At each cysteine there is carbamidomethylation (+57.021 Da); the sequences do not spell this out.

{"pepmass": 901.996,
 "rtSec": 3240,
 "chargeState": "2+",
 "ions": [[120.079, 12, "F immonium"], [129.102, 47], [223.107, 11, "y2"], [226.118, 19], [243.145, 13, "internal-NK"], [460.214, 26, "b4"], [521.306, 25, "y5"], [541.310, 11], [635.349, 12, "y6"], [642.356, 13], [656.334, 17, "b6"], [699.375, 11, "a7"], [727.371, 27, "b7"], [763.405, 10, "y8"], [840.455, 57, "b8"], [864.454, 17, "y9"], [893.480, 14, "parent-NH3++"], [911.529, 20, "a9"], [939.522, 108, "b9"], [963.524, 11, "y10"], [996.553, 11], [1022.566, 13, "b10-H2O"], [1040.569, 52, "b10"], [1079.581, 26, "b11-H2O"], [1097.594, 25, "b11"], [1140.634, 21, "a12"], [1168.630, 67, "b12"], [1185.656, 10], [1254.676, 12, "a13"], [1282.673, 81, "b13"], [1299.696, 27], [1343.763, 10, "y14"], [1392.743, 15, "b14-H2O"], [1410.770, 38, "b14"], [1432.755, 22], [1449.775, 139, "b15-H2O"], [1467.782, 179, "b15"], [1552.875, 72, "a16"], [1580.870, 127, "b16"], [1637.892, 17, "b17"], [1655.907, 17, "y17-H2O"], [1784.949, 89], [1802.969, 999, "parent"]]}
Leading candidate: (+42.01)-SSSRPVALVTGANKGIGF, probability 99%
Modified residues: acetylation on the N-terminus
Calculated monoisotopic mass: 1801.9686 Da
Explained intensity: 90%
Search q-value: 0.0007
Protein's organism: Mus musculus

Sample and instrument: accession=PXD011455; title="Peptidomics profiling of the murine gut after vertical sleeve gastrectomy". Sample: Mus musculus. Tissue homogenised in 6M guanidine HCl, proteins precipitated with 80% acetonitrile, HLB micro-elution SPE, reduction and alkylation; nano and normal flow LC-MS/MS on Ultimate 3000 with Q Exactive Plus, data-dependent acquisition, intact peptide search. These peptides were analyzed without prior protease digestion.